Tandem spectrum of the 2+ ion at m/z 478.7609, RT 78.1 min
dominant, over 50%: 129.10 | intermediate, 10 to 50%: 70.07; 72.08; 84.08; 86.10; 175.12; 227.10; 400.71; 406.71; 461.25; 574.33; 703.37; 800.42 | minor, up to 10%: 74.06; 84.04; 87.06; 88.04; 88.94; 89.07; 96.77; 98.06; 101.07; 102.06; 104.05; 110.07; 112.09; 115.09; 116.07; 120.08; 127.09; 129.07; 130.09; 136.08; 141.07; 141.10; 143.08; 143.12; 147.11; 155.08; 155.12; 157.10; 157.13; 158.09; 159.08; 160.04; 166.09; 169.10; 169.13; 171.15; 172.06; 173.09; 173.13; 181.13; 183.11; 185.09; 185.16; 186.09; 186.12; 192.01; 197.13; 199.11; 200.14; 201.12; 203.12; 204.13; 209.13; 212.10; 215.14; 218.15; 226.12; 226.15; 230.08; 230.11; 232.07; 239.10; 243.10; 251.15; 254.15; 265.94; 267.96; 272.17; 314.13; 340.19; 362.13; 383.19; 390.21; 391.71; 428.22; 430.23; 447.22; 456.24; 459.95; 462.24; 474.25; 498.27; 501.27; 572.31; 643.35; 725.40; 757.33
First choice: (cam)-VPEIASQR, 90%
Precursor mass error: -1.5 ppm
Share of listed intensity explained: 61%
Backbone bonds with an ion: 6 of 7
Precursor neutral mass: 955.507 Da
Peak identities: 175.12 [y(1)+], 390.21 [y(3)+], 461.25 [y(4)+], 574.33 [y(5)+], 703.37 [y(6)+], 800.42 [y(7)+], 400.71 [y(7)++], 157.10 [b(1)+], 254.15 [b(2)+], 383.19 [b(3)+], 158.09 [y(1)-NH3+], 391.71 [y(7)-H2O++], 129.10 [a(1)+], 226.15 [a(2)+], 141.07 [int(AS-H2O)], 159.08 [int(AS)], 199.11 [int(PE-CO)], 227.10 [int(PE)], 340.19 [int(PEI)], 70.07 [imm P], 72.08 [imm V], 84.04 [imm E-H2O], 86.10 [imm L/I], 101.07 [imm Q], 102.06 [imm E], 112.09 [imm R-NH3]

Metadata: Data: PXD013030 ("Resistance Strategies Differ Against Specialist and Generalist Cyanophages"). Digestion of the proteins employed trypsin. Run on Q Exactive, fragmented with HCD.